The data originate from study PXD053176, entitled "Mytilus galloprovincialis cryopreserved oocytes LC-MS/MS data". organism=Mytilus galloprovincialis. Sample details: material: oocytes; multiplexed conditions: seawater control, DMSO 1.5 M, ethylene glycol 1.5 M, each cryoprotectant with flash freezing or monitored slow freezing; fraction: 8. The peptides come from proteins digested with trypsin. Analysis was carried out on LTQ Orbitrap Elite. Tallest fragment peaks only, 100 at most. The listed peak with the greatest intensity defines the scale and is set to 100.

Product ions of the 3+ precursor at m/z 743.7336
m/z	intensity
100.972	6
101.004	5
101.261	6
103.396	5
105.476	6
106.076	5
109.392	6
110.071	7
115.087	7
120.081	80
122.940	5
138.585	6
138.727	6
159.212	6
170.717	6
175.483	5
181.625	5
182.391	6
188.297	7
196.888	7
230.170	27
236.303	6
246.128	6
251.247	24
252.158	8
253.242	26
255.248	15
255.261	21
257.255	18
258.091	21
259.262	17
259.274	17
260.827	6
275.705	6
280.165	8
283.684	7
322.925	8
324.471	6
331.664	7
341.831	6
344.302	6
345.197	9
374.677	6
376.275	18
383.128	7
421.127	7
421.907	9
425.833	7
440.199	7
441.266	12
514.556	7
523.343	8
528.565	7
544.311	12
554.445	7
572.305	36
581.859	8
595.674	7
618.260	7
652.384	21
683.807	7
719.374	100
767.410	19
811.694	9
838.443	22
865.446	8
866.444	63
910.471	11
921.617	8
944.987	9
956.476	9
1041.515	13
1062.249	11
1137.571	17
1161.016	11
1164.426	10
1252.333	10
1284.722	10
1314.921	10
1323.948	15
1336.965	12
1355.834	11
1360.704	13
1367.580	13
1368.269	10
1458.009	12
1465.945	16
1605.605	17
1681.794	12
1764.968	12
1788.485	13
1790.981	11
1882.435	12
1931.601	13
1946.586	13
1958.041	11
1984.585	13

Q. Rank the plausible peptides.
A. [+229.1629]-GPGMFFILPC[+57.0215]LDEFK[+229.1629] (confidence 0.99)

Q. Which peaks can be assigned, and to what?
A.
719.374: b5
120.081: F immonium
866.444: b6
572.305: b4
230.170: cleaved tag
838.443: a6
652.384: y3
767.410: y4
376.275: y1
1137.571: y7
544.311: a4
441.266: b3
523.343: y2

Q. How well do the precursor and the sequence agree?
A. Error in ppm: +0.5 (calculated m/z 743.7333).

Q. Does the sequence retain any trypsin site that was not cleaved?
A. No missed cleavages.

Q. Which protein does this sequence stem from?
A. Erythrocyte band 7 integral membrane protein (MGAL_10B030163, A0A8B6CWG3), residues 87 to 101.